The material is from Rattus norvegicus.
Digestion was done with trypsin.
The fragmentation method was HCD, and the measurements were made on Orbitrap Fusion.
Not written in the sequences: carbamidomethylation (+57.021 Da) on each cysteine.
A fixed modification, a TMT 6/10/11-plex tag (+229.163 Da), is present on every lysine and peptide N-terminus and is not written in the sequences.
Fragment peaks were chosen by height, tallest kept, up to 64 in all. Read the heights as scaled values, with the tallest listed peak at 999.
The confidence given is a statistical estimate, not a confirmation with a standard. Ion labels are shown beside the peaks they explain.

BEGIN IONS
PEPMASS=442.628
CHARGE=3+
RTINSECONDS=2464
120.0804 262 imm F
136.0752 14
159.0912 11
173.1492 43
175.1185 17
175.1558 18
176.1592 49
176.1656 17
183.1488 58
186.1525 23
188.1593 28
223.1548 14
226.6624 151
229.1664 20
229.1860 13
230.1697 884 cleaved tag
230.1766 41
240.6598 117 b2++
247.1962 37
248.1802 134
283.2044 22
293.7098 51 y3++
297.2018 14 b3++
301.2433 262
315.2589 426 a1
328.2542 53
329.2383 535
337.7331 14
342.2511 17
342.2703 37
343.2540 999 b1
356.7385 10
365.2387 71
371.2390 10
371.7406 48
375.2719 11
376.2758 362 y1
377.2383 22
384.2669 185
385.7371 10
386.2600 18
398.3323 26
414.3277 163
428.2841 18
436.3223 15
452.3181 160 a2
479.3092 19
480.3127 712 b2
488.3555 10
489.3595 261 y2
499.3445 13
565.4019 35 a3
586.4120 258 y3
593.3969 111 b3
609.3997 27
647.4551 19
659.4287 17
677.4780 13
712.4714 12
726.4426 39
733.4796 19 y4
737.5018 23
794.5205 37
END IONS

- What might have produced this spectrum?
  LHLFPLK 95%

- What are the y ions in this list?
  y1, y2, y3 and y4.

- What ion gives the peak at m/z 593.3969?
  m/z 593.3969 = b3; the first 3 residues (LHL), charge 1+.

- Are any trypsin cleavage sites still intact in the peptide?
  No.

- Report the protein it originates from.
  Capping protein, Arp2/3 and myosin-I linker protein 3 (Carmil3, Q5XHY1), residues 52 to 58 (not unique: other genes encoding it, 1).